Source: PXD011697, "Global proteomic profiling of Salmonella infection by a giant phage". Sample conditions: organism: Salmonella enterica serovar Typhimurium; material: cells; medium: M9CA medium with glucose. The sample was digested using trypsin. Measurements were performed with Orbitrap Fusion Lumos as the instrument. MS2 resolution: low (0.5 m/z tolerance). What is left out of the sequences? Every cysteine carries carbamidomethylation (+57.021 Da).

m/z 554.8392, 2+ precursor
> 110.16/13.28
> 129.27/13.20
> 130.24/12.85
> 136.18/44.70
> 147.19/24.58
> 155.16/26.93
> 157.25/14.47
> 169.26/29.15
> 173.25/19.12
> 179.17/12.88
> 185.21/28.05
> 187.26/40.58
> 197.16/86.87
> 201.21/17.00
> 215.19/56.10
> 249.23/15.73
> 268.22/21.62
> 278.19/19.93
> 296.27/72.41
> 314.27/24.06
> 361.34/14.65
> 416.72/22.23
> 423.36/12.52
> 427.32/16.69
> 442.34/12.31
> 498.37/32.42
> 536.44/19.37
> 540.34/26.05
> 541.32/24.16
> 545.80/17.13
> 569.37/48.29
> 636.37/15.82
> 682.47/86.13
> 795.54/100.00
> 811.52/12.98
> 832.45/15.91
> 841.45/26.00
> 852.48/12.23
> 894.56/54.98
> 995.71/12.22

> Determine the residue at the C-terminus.
It is lysine (K).

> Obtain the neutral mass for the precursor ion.
With 1.00728 as the proton mass, (m/z − 1.00728) × 2 = 1107.664 Da.

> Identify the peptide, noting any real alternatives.
LEALAIHITK
Conf.: 95%

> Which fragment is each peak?
110.16 [immonium H] | 147.19 [y1] | 215.19 [a2] | 296.27 [b3-H2O] | 314.27 [b3] | 361.34 [y3] | 427.32 [b4] | 498.37 [y4 or b5] | 545.80 [precursor-H2O^2+] | 682.47 [y6] | 795.54 [y7] | 995.71 [y9]